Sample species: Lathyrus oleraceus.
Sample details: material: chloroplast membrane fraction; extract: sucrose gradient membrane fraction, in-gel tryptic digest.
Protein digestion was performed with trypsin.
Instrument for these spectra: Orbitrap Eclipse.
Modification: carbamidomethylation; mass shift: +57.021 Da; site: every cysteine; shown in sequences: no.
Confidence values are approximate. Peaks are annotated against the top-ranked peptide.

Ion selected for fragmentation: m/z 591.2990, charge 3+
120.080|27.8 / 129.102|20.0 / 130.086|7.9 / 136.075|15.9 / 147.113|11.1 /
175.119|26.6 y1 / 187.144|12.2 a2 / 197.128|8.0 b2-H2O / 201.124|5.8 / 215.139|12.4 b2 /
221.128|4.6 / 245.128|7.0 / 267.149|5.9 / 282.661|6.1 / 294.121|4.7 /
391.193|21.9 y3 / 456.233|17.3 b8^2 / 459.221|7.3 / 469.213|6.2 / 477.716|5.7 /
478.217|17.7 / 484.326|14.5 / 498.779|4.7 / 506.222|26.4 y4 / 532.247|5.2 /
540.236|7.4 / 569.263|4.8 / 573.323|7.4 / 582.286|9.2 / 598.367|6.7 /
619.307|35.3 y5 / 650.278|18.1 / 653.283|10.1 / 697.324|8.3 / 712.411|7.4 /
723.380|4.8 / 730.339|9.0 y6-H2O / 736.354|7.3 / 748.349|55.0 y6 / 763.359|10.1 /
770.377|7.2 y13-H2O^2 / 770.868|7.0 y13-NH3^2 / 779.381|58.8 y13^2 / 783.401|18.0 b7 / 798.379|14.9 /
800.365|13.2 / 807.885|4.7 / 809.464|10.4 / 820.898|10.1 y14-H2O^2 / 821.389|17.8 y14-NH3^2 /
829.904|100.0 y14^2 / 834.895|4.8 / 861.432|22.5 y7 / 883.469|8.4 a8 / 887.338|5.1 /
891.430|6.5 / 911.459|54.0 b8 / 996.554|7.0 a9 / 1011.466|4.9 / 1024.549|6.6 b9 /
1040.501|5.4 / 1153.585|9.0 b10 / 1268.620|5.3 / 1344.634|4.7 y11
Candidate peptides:
- ITGRPEEQIELDTDR: confident
Formula: C73H122N22O29
Calculated mass: 1770.8748 Da
Mass error: +0.2 ppm
Share of listed intensity explained: 61%
Cleavages seen: 10 of 14